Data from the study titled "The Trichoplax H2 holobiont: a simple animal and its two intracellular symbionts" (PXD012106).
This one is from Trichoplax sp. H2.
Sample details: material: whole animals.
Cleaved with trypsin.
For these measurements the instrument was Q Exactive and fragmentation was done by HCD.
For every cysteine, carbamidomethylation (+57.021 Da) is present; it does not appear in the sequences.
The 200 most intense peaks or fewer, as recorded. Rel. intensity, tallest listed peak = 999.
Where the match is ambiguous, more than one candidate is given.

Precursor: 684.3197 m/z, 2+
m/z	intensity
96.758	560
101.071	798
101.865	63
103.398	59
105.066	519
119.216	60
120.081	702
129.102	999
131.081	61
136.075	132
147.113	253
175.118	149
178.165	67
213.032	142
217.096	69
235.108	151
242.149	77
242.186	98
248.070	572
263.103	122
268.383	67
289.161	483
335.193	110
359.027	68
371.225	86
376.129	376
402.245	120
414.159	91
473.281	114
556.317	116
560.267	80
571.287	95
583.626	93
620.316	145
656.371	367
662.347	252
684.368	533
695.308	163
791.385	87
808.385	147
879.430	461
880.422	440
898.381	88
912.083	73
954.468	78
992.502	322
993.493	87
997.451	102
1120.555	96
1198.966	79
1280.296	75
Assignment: SCQLALDNMSTK (confident)
Modified residues: only the fixed ones
Chemical formula: C54H94N16O21S2
Backbone bonds with an ion: 7 of 11
Precursor neutral mass: 1366.625 Da
Order not shown by the fragments: S1-C2, D7-M9, S10-T11
Annotated peaks: 147.11 is y1; 335.19 is y3; 695.31 is y6; 808.39 is y7; 879.43 is y8; 992.50 is y9; 1120.56 is y10; 248.07 is b2; 376.13 is b3; 129.10 is y1-H2O; 101.07 is Q immonium